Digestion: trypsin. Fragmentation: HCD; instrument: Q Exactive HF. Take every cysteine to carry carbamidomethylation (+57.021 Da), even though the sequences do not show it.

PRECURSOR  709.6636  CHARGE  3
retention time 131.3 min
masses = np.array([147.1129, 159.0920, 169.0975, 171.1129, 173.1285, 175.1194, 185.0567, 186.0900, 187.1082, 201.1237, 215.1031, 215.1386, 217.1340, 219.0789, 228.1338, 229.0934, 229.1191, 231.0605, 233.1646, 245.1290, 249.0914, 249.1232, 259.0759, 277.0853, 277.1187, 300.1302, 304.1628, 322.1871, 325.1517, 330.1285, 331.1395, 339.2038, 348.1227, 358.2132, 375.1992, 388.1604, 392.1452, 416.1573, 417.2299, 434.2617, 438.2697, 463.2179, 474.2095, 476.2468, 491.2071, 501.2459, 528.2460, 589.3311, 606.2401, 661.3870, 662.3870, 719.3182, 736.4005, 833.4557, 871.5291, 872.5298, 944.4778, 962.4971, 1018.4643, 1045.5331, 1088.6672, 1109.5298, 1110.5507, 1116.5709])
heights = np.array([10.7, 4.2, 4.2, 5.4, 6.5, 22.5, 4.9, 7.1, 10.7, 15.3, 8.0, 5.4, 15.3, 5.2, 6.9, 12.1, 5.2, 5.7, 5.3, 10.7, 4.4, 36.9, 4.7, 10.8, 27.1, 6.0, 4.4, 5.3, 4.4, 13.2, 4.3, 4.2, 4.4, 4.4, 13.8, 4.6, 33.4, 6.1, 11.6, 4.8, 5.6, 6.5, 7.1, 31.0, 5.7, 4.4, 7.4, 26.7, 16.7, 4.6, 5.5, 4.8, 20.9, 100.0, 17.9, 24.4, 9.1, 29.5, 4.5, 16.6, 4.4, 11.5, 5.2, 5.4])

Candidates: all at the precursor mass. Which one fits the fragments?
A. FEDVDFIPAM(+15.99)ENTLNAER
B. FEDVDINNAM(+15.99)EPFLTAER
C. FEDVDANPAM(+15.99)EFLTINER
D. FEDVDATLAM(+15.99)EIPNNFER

Choice B (FEDVDINNAM(+15.99)EPFLTAER). Compare the matched b and y ions: 8 for A, 14 for B, 6 for C and 6 for D.

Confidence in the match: 99%
Fragment ions: y7 833.4557, a2 249.1232, b3 392.1452, y4 476.2468, y8 962.4971, b2 277.1187, y5 589.3311, y1 175.1194, y6 736.4005, b5 606.2401, y9-CH4SO 1045.5331, internal-PF-CO 217.1340, internal-DI-CO 201.1237, y3 375.1992, internal-DVD 330.1285, internal-NN 229.0934, y7²⁺ 417.2299, y9 1109.5298, internal-M(+15.99)E 277.0853, internal-DV-CO 187.1082, internal-PF 245.1290, y8-H2O 944.4778, internal-DV 215.1031, internal-IN 228.1338, internal-NNA 300.1302, internal-LT 215.1386, y10-CH4SO 1116.5709, internal-AM(+15.99) 219.0789, internal-DI 229.1191, b6 719.3182, internal-M(+15.99)E-H2O 259.0759, y2 304.1628, internal-PFL 358.2132, internal-AM(+15.99)E 348.1227, internal-M(+15.99)E-CO 249.0914